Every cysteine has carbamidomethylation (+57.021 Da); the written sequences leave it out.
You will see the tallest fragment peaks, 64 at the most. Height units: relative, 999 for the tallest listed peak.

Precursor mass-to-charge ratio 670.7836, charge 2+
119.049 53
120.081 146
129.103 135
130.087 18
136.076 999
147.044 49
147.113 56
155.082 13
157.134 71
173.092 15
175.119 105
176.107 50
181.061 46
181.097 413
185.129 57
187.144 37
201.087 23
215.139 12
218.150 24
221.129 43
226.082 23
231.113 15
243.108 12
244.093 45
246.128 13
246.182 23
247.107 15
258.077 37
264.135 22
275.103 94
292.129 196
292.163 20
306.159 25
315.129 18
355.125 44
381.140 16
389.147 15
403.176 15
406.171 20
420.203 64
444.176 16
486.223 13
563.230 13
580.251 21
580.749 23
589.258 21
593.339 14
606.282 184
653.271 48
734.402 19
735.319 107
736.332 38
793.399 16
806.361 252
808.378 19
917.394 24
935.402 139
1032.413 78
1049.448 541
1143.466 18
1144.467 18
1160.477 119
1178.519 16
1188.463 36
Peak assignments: 136.08 = immonium Y, 173.09 = int(EA-CO), 175.12 = y1, 201.09 = int(EA), 226.08 = int(NE-H2O), 243.11 = int(QN), 244.09 = int(NE), 264.14 = a2, 275.10 = b2-NH3, 292.13 = b2, 306.16 = y2, 315.13 = int(NEA), 389.15 = b3-NH3, 403.18 = y3-NH3, 406.17 = b3, 420.20 = y3, 444.18 = int(NEAE), 580.25 = y9-H2O 2+, 580.75 = y9-NH3 2+, 589.26 = y9 2+, 606.28 = y4, 735.32 = y5, 806.36 = y6, 917.39 = y7-H2O, 935.40 = y7, 1032.41 = y8-NH3, 1049.45 = y8, 1160.48 = y9-NH3
Proposed sequence: YQNEAEWNMR
Confidence in the match: probable
Modified residues: none; Molecular formula: C57H81N17O19S; Theoretical neutral mass: 1339.5615 Da; Precursor mass error: -6.6 ppm; Backbone bonds with an ion: 9 of 9; Protein's organism: Solanum lycopersicum

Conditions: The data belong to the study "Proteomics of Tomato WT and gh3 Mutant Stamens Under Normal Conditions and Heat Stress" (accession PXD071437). The origin of the sample is Solanum lycopersicum. Sample details: strain: Micro-Tom; material: stamens from 10 mm floral buds. Digestion was done with trypsin. Data were collected on Q Exactive.